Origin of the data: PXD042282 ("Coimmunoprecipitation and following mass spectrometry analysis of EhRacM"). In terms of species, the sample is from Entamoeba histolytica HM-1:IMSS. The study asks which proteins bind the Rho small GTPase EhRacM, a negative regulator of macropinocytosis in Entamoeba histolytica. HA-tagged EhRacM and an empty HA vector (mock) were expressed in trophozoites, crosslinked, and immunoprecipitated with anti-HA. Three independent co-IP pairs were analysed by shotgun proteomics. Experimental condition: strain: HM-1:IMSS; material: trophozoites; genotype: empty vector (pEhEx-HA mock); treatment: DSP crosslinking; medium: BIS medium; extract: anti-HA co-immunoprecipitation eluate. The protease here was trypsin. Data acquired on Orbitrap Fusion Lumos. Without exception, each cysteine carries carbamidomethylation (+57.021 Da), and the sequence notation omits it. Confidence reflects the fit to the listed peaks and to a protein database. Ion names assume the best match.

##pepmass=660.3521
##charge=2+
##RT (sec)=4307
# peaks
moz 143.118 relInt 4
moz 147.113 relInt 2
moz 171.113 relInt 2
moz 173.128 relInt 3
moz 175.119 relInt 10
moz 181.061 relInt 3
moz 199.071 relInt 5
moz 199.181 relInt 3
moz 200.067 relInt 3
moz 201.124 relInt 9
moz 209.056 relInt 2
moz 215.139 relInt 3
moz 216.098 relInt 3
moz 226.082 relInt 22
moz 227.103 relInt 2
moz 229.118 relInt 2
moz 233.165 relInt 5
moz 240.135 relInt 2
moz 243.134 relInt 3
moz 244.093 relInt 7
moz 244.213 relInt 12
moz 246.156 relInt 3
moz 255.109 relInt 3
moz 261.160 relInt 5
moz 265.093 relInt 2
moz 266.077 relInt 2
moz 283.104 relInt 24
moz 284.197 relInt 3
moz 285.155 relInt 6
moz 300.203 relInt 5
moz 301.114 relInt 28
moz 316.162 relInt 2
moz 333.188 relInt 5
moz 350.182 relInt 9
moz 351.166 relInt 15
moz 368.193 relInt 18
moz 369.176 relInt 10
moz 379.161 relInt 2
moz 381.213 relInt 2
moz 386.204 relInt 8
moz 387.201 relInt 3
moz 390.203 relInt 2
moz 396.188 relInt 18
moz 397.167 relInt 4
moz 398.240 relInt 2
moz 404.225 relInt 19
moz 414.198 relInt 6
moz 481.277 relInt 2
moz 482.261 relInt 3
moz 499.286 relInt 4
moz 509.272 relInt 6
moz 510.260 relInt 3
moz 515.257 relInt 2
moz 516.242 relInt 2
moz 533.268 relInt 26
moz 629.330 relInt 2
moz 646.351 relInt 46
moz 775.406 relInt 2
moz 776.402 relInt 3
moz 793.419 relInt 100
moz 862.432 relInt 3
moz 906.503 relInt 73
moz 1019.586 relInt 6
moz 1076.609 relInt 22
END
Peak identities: {"143.118": "int GL-CO", "171.113": "int GL", "175.119": "y1", "215.139": "int LE-CO", "216.098": "a2", "226.082": "b2-H2O", "233.165": "int LF-CO", "243.134": "int LE", "244.093": "b2", "246.156": "y2", "261.160": "int LF", "283.104": "b3-H2O", "284.197": "int GLL", "285.155": "int NGL", "301.114": "b3", "316.162": "y3-NH3", "333.188": "y3", "386.204": "a4", "387.201": "y4-NH3", "390.203": "int FLE", "396.188": "b4-H2O", "398.240": "int NGLL", "404.225": "y4", "414.198": "b4", "509.272": "b5-H2O", "510.260": "b5-NH3", "515.257": "y5-H2O", "516.242": "y5-NH3", "533.268": "y5", "629.330": "y6-NH3", "646.351": "y6", "775.406": "y7-H2O", "793.419": "y7", "906.503": "y8", "1019.586": "y9", "1076.609": "y10"}
Possible identities:
#1 ENGLLFLEASAR, probability 99%
PTMs: none | Chemical formula: C58H94N16O19 | Calculated monoisotopic mass: 1318.6881 Da | Bond coverage: 10 of 11 | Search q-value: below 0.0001